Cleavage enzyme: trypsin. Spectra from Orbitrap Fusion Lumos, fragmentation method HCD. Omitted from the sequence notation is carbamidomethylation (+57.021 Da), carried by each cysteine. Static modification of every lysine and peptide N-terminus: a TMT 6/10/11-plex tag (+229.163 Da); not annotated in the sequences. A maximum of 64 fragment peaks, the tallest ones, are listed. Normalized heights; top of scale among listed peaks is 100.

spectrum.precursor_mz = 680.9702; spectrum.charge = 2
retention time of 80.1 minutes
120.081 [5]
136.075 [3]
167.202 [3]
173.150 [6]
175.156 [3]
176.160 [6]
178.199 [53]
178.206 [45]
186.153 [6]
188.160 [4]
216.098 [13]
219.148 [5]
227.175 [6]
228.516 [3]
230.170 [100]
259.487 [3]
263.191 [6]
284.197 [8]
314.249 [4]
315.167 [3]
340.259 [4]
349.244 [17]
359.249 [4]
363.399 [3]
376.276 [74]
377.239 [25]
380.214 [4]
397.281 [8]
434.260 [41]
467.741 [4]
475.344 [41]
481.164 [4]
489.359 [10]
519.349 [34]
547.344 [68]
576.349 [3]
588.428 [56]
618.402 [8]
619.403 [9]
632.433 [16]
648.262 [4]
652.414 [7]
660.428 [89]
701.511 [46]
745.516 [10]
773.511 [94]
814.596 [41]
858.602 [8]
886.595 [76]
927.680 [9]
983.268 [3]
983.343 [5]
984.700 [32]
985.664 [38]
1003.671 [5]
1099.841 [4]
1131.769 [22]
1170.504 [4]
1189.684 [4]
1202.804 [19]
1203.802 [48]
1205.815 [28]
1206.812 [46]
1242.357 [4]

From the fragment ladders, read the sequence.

Precursor: m/z 680.9702; charge: 2+; neutral mass: 1359.926 Da.

y fragments, read from the C-terminus, starting with one water and one proton (19.018):
y1 376.276: +357.258 = K(+229.16)
y2 475.344: +99.068 = V
y3 588.428: +113.084 = L/I
y4 701.511: +113.083 = L/I
y5 814.596: +113.085 = L/I
y6 927.680: +113.084 = L/I
y7 984.700: +57.020 = G
From the last y ion up to MH+: 376.23 = F with the terminal +229.16

b series from the N-terminal end, starting value H+ (1.007):
b1 377.239: +376.232 = F with the terminal +229.16
b2 434.260: +57.021 = G
b3 547.344: +113.084 = L/I
b4 660.428: +113.084 = L/I
b5 773.511: +113.083 = L/I
b6 886.595: +113.084 = L/I
b7 985.664: +99.069 = V
What remains between the final b ion and the whole peptide (MH+, less water)? 357.26 = K(+229.16)

Sequence matched: FGLLLLVK (theoretical mass 1359.926 Da). These steps cannot tell L from I.

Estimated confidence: 0.99
Labelled peaks:
  376.276 y1
  475.344 y2
  588.428 y3
  701.511 y4
  814.596 y5
  927.680 y6
  984.700 y7
  377.239 b1
  434.260 b2
  547.344 b3
  660.428 b4
  773.511 b5
  886.595 b6
  985.664 b7
  359.249 y1-NH3
  349.244 a1
  519.349 a3
  632.433 a4
  745.516 a5
  858.602 a6
  227.175 int LL
  284.197 int GLL
  340.259 int LLL
  397.281 int GLLL
  120.081 imm F
  230.170 whole tag